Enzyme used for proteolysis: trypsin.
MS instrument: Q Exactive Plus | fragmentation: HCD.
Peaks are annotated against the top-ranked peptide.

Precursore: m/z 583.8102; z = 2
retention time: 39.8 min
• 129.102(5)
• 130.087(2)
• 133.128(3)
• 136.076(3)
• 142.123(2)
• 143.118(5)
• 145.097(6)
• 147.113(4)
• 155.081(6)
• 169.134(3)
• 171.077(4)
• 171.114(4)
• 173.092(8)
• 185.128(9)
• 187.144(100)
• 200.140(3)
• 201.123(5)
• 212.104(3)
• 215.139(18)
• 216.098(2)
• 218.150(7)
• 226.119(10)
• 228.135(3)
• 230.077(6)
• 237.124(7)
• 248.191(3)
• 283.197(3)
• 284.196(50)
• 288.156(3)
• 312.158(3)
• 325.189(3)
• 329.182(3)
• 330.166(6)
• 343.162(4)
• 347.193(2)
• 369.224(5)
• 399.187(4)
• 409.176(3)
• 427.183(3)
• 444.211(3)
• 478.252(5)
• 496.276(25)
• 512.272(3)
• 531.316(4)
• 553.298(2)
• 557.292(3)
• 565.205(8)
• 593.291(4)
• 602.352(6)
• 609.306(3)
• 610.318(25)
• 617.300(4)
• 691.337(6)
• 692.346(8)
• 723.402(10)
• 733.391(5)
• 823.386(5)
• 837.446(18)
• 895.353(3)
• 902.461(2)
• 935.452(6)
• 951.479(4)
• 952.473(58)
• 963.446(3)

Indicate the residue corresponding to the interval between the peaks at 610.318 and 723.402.
The difference is 113.084, which corresponds to leucine or isoleucine (L/I), residue mass 113.084.

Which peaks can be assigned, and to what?
y1 at 185.128, y2 at 284.196, y4 at 496.276, y5 at 610.318, y6 at 723.402, y7 at 837.446, y8 at 952.473, b2 at 215.139, b3 at 330.166, b4 at 444.211, b5 at 557.292, y5-NH3 at 593.291, y8-NH3 at 935.452, b3-H2O at 312.158, b4-NH3 at 427.183, a2 at 187.144, internal NL-CO at 200.140, internal NP at 212.104, internal NL at 228.135, internal DN at 230.077, internal LNP at 325.189, internal LDN at 343.162

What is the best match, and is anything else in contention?
* TLDNLNPDVR(+10.01) (prob. 99%)

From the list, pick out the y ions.
y1, y2, y4, y5, y6, y7 and y8.